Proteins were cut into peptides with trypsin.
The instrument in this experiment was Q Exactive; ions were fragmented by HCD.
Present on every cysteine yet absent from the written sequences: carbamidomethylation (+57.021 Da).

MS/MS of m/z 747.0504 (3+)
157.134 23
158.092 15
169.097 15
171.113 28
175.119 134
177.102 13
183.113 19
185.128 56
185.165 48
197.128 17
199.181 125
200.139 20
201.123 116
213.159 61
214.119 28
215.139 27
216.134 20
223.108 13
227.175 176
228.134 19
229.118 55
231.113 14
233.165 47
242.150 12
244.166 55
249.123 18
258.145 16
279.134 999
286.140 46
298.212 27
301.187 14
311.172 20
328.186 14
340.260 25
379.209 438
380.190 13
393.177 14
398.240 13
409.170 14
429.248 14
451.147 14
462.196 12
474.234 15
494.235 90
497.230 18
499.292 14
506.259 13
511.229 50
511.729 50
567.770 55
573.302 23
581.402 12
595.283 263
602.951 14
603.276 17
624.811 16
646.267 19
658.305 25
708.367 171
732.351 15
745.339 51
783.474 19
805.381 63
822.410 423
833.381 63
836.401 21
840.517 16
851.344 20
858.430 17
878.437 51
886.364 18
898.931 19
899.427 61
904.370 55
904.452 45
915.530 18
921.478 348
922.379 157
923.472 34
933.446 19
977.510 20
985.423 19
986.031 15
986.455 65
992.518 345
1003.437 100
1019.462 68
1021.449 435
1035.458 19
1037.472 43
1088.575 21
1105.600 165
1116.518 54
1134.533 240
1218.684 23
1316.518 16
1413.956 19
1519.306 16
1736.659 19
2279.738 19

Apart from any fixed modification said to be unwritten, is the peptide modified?
Yes. To report: deamidation on Q1.

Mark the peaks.
175.119 y1, 379.209 y3, 494.235 y4, 595.283 y5, 708.367 y6, 822.410 y7, 921.478 y8, 992.518 y9, 1105.600 y10, 1218.684 y11, 851.344 b7, 922.379 b8, 1021.449 b9, 511.229 b9^2+, 1134.533 b10, 567.770 b10^2+, 158.092 y1-NH3, 805.381 y7-NH3, 904.452 y8-NH3, 1088.575 y10-NH3, 474.234 b4-H2O, 603.276 b5-H2O, 904.370 b8-H2O, 1003.437 b9-H2O, 1116.518 b10-H2O, 249.123 a2, 157.134 int(LA-CO), 171.113 int(AV), 185.128 int(LA), 185.165 int(VI-CO), 197.128 int(LT-H2O), 199.181 int(IL-CO), 200.139 int(NL-CO), 213.159 int(VI), 214.119 int(VN), 215.139 int(LT), 216.134 int(SK), 227.175 int(IL), 228.134 int(NL), 258.145 int(KE), 286.140 int(DAV), 298.212 int(ILA), 398.240 int(LAVN), 511.729 b9^2+ iso1

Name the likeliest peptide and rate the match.
* Q[+0.9840]FSKEDDAVILAVNLTDGFR | 98%

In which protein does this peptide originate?
Alkyl hydroperoxide reductase/ Thiol specific antioxidant/ Mal allergen (Cthe_1947, A3DGT6, Acetivibrio thermocellus), residues 110 to 129.